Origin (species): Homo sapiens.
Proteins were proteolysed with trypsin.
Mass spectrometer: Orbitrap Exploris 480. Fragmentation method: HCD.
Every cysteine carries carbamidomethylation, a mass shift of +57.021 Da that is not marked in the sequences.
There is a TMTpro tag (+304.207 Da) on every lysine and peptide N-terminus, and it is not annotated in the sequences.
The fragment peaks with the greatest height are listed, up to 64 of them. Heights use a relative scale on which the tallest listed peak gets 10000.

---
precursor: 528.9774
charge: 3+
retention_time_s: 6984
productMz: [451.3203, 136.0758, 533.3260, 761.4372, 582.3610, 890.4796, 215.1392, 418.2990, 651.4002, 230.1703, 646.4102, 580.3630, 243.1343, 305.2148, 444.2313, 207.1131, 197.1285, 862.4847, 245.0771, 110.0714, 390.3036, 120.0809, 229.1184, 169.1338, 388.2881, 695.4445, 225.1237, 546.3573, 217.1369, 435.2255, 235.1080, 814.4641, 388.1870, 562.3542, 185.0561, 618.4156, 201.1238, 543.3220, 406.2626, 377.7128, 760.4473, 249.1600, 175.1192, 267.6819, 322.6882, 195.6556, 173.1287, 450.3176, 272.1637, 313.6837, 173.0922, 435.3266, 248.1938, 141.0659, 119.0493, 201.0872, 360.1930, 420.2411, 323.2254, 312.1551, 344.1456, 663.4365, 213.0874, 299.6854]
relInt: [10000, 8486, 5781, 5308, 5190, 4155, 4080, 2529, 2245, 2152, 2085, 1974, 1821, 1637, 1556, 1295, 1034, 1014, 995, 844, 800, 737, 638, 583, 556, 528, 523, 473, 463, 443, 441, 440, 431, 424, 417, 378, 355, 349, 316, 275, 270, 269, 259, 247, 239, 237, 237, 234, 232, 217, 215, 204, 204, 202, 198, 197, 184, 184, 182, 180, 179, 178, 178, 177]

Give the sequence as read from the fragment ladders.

The precursor appears at m/z 528.9774 with charge 3+; its neutral mass is 1583.910 Da.

y ladder (C-terminus first), start = water + proton (19.018):
y1 451.3203: +432.3025 = K(+304.21)
y2 582.3610: +131.0407 = M
y3 695.4445: +113.0835 = L/I
MH+ minus the last y ion: 889.47 = unidentified residues

In the b series, reading runs from the N-terminus and begins at a proton (1.007):
b1 418.2990: +417.2917 = L/I with the terminal +304.21
b2 533.3260: +115.0270 = D
b3 646.4102: +113.0842 = L/I
b4 761.4372: +115.0270 = D
b5 890.4796: +129.0424 = E
From the end of the b ladder to the whole peptide (MH+, less water): 676.43 = unidentified residues

The assignment is IDLDELMK, and calculation gives its mass as 1583.909 Da. The mass differences alone cannot distinguish L from I.

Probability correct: 0.99
What each peak is: y1 451.3203, b2 533.3260, b4 761.4372, y2 582.3610, b5 890.4796, internal EL-CO 215.1392, b1 418.2990, b3 646.4102, internal EL 243.1343, tag ion 305.2148, a5 862.4847, internal DE 245.0771, a1 390.3036, internal DL 229.1184, y3 695.4445, internal EL-H2O 225.1237, a3 618.4156, internal DL-CO 201.1238, internal DLD 344.1456